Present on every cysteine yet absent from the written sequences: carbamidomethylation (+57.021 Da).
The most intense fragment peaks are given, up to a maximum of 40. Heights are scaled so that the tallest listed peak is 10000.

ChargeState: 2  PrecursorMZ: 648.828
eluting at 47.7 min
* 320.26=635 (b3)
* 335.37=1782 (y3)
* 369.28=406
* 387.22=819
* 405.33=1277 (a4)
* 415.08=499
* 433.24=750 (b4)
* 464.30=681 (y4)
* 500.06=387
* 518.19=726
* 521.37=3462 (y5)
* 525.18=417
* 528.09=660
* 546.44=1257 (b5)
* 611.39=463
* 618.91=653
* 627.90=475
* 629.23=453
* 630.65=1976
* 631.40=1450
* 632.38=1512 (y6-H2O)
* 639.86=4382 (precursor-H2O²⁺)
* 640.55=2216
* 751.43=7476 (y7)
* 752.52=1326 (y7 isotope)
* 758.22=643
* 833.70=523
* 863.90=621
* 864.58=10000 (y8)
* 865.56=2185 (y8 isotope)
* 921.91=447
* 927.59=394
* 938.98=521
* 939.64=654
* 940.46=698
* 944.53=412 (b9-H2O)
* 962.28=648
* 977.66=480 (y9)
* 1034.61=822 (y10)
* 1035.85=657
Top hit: FDGILTEGEGPR(+6.02)
Estimated confidence: 99%
Competing matches: nothing close
Modifications: a heavy SILAC label on R12
Chemical formula: C50[13C]6H87N15O20
Theoretical neutral mass: 1295.6453 Da
Matched intensity: 69%
Bonds covered: 7 of 11
From protein: ERO1-like protein alpha (Ero1a, Q8R180)
Protein positions: 284-295
Protein's organism: Mus musculus
Residues whose order the peaks leave open: F1-D2, T6-E7, G10-R12

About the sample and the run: The sample was sourced from Mus musculus. Sample details: strain: TtT/GF; material: cultured cells; silac mix: vehicle (light) and TGFβ (heavy); fraction: fraction 2. The digestion used trypsin. Spectra from LTQ Orbitrap. Expect fragment mass errors of up to 0.5 m/z.